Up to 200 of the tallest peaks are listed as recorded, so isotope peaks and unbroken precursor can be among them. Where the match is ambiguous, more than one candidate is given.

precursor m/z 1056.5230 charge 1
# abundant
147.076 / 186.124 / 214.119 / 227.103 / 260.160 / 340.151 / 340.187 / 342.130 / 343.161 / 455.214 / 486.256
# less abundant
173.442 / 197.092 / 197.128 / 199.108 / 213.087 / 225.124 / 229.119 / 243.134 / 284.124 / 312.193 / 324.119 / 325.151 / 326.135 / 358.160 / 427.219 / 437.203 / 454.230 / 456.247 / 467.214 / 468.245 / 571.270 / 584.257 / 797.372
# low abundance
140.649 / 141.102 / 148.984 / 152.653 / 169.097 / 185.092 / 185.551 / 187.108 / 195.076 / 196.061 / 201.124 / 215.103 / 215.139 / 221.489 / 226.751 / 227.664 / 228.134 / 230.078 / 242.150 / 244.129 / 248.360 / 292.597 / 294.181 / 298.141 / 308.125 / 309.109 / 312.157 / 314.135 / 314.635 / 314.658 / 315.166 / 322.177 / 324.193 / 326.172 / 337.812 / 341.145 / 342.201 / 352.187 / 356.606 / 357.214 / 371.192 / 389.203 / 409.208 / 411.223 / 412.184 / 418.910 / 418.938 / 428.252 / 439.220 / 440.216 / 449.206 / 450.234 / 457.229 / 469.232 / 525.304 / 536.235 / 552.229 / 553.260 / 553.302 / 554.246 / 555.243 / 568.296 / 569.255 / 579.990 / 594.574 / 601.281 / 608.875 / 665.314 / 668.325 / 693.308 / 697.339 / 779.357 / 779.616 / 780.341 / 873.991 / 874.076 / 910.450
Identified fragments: y1 147.076, y2 260.160, y3 389.203, y4 486.256, y5 601.281, b2 214.119, b3 343.161, b4 456.247, b5 571.270, b6 668.325, b7 797.372, b8 910.450, y2-H2O 242.150, y3-H2O 371.192, y4-H2O 468.245, y4-NH3 469.232, y5-NH3 584.257, y6-NH3 697.339, b4-NH3 439.220, b5-H2O 553.260, b5-NH3 554.246, b7-H2O 779.357, b7-NH3 780.341, a2 186.124, a3 315.166, a4 428.252, internal-DP-CO 185.092, internal-PE-CO 199.108, internal-VE-CO 201.124, internal-DP 213.087, internal-EI-CO 215.139, internal-EI-H2O 225.124, internal-PE 227.103, internal-VE 229.119, internal-EI 243.134, internal-PEI-H2O 322.177, internal-DPE-H2O 324.119, internal-VEI-H2O 324.193, internal-IDP 326.172, internal-EID-H2O 340.151, internal-PEI 340.187, internal-DPE 342.130, internal-VEI 342.201, internal-EID 358.160, internal-EIDP 455.214, internal-VEID 457.229
Candidates:
1. NVEIDPEIQ (prob. 80%)
2. NVELDPEIQ (prob. 15%)
These differ only by I and L, which have the same mass.

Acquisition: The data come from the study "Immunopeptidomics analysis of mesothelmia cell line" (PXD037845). Taxon: Homo sapiens. Enzyme: none (no digestion step). Instrument of acquisition: Orbitrap Fusion.